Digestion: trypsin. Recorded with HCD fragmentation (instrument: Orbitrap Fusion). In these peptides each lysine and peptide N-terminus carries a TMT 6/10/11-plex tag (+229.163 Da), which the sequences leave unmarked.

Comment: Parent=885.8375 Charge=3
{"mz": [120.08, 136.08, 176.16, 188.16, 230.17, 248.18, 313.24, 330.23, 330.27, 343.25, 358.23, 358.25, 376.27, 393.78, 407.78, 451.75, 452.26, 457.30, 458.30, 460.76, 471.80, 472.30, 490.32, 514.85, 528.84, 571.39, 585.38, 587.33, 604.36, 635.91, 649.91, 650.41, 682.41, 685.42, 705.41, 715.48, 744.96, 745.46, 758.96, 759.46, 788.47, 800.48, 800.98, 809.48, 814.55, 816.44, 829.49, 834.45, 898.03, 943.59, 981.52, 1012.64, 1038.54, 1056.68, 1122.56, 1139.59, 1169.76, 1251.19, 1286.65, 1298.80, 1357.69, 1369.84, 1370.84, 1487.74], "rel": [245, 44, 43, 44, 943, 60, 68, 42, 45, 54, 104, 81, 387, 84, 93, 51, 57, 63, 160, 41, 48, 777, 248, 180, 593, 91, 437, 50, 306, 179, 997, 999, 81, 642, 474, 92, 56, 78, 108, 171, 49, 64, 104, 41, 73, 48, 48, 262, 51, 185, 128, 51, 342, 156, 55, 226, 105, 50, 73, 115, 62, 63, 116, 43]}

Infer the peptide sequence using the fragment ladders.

The precursor's neutral mass is 2654.491 Da, given m/z 885.8375 and charge 3+.

The y ions, taken from the C-terminus, build up from water plus a proton (19.018):
y1 376.27: +357.25 = K(+229.16)
y2 490.32: +114.05 = N
y3 604.36: +114.04 = N
y4 705.41: +101.05 = T
y5 834.45: +129.04 = E
y6 981.52: +147.07 = F
y7 1038.54: +57.02 = G
y8 1139.59: +101.05 = T
y9 1286.65: +147.06 = F
y10 1357.69: +71.04 = A
From the final y ion to the whole peptide (MH+): 1297.81 = a gap (residues unknown)

b ladder as read from the N-terminus, with a proton (1.007) as the base:
b1 358.23: +357.22 = Q with the terminal +229.16
b2 715.48: +357.25 = K(+229.16)
b3 814.55: +99.07 = V
b4 943.59: +129.04 = E
b5 1056.68: +113.09 = L/I
b6 1169.76: +113.08 = L/I
b7 1298.80: +129.04 = E
b8 1369.84: +71.04 = A

Answer: the peptide is QKVELLEAFTGFETNNK, with calculated mass 2654.489 Da. Note that the steps do not separate L from I.

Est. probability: 99%
Peak assignments: 376.27 y(1) | 490.32 y(2) | 604.36 y(3) | 705.41 y(4) | 834.45 y(5) | 981.52 y(6) | 1038.54 y(7) | 1139.59 y(8) | 1286.65 y(9) | 1357.69 y(10) | 358.23 b(1) | 715.48 b(2) | 358.25 b(2) 2+ | 814.55 b(3) | 407.78 b(3) 2+ | 943.59 b(4) | 472.30 b(4) 2+ | 1056.68 b(5) | 528.84 b(5) 2+ | 1169.76 b(6) | 585.38 b(6) 2+ | 1298.80 b(7) | 649.91 b(7) 2+ | 1369.84 b(8) | 685.42 b(8) 2+ | 758.96 b(9) 2+ | 809.48 b(10) 2+ | 587.33 y(3)-NH3 | 816.44 y(5)-H2O | 1122.56 y(8)-NH3 | 800.48 b(10)-H2O 2+ | 330.23 a(1) | 120.08 immonium F | 230.17 intact tag | 650.41 b(7) 2+ isotope | 759.46 b(9) 2+ isotope | 800.98 b(10)-H2O 2+ isotope